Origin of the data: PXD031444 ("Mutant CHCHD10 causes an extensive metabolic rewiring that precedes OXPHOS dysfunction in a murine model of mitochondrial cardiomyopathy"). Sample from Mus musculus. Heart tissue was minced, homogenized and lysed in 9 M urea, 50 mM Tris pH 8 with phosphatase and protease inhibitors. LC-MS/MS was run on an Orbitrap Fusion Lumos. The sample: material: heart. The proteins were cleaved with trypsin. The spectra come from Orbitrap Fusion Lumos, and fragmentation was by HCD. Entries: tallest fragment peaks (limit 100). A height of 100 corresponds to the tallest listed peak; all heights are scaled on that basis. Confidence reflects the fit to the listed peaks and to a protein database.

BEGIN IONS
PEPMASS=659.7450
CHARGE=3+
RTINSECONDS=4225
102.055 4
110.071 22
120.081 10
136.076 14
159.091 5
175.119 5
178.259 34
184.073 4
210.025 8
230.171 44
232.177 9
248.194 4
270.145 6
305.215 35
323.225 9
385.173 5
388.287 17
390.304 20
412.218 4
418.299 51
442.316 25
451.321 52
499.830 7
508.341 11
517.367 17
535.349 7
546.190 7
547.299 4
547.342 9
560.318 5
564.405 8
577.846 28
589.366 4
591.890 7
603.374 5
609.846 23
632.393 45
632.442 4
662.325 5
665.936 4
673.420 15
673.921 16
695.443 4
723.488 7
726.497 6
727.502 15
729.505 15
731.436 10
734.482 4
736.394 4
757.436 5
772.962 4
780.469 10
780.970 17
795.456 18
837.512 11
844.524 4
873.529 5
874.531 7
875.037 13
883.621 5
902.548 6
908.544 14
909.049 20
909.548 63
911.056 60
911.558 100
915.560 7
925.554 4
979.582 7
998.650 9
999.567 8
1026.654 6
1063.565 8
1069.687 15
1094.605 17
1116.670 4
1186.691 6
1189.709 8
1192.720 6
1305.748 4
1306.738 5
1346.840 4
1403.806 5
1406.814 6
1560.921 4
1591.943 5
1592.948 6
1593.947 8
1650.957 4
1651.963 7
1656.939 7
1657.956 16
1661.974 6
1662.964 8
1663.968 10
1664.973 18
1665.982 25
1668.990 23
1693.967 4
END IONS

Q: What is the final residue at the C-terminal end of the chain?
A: Lysine (K).

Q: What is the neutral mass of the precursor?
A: 1976.213 Da; that is (m/z − 1.00728) times 3.

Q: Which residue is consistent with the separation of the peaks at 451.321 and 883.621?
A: The gap amounts to 432.300; the matching residue is lysine (K) with a TMTpro tag at residue mass 432.302.

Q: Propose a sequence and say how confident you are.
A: (tmtpro)-IVDYIADK(tmtpro)K(tmtpro) (confidence 0.99)

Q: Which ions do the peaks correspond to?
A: y1 +K(tmtpro) at 451.321 | y2 +K(tmtpro) at 883.621 | y2^2 at 442.316 | y3 +D at 998.650 | y3^2 at 499.830 | y4 +A at 1069.687 | y4^2 at 535.349 | y5^2 +I at 591.890 | y6^2 +Y at 673.420 | y8^2 +VD at 780.469 | b1 +(tmtpro)-I at 418.299 | b2 +V at 517.367 | b3 +D at 632.393 | b4 +Y at 795.456 | b5 +I at 908.544 | b6 +A at 979.582 | b7 +D at 1094.605 | a1 at 390.304 | imm(Y) at 136.076 | tag ion at 305.215 | y6^2 isotope at 673.921 | y8^2 isotope at 780.970